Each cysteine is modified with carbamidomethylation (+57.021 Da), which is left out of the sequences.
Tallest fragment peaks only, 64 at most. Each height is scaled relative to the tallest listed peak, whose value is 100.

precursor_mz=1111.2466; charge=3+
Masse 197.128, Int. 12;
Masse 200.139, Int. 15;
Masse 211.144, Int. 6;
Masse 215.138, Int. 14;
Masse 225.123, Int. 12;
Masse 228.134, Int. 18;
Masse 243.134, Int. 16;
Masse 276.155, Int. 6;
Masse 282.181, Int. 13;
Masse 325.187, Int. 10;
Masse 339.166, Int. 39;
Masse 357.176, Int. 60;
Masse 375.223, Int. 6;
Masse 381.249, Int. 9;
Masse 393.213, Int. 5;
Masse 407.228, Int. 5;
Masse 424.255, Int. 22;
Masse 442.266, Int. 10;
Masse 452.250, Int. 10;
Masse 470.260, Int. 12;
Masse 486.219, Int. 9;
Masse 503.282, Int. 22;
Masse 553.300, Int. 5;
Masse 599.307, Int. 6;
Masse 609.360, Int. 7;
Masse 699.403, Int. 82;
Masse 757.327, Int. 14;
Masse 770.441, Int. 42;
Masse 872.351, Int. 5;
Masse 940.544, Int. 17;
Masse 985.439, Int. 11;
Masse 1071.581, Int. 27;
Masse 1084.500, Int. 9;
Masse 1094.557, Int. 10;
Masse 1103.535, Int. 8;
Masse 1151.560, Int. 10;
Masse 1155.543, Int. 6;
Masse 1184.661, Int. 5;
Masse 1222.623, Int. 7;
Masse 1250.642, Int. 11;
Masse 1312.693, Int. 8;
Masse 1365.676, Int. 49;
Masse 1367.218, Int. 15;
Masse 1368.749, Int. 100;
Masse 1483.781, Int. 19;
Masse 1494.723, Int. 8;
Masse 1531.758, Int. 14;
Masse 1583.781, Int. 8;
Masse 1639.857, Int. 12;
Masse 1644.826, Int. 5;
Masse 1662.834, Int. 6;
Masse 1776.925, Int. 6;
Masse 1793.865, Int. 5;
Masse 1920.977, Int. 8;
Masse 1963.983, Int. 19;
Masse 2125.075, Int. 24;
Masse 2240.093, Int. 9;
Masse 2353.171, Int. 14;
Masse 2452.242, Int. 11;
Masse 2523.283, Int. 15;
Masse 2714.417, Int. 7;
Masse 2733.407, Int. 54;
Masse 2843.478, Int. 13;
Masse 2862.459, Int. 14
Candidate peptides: {"ELNIEPLAVLDGFGSHGVDPSIMGIAPVGAVEK": "99%"}
Mods: none | Precursor mass error: +0.3 ppm | Share of listed intensity explained: 82% | Bond coverage: 24 of 32 | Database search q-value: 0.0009 | Source protein: Probable acetyl-CoA acyltransferase (SAV0354, Q99WM3) | Position in protein: 267-299 | Organism: Staphylococcus aureus | Measured neutral mass: 3330.718 Da
Peak labels:
| m/z | ion |
|---|---|
| 276.155 | y2 |
| 375.223 | y3 |
| 503.282 | y5 |
| 699.403 | y7 |
| 770.441 | y8 |
| 442.266 | y9^2 |
| 940.544 | y10 |
| 1071.581 | y11 |
| 1184.661 | y12 |
| 1368.749 | y14 |
| 1483.781 | y15 |
| 1639.857 | y17 |
| 1776.925 | y18 |
| 1920.977 | y20 |
| 2125.075 | y22 |
| 2240.093 | y23 |
| 2353.171 | y24 |
| 2452.242 | y25 |
| 2523.283 | y26 |
| 2733.407 | y28 |
| 1367.218 | y28^2 |
| 2862.459 | y29 |
| 243.134 | b2 |
| 357.176 | b3 |
| 470.260 | b4 |
| 599.307 | b5 |
| 1963.983 | b19 |
| 1365.676 | b27^2 |
| 225.123 | b2-H2O |
| 339.166 | b3-H2O |
| 452.250 | b4-H2O |
| 215.138 | a2 |
| 197.128 | internal PV |
| 200.139 | internal LN-CO |
| 211.144 | internal PL |
| 228.134 | internal LN |
| 282.181 | internal PLA |
| 325.187 | internal APVG |
| 381.249 | internal PLAV |
| 424.255 | internal PVGAV |
| 553.300 | internal PVGAVE |
| 609.360 | internal PLAVLD |

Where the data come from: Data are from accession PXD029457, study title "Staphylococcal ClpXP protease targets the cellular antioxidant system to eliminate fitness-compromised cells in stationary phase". Sample: Staphylococcus aureus. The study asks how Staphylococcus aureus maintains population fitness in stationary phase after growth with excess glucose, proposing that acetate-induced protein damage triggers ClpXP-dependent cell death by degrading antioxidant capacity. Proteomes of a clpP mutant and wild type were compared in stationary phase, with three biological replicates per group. Protein cleavage by trypsin. Data were collected on Orbitrap Fusion Lumos.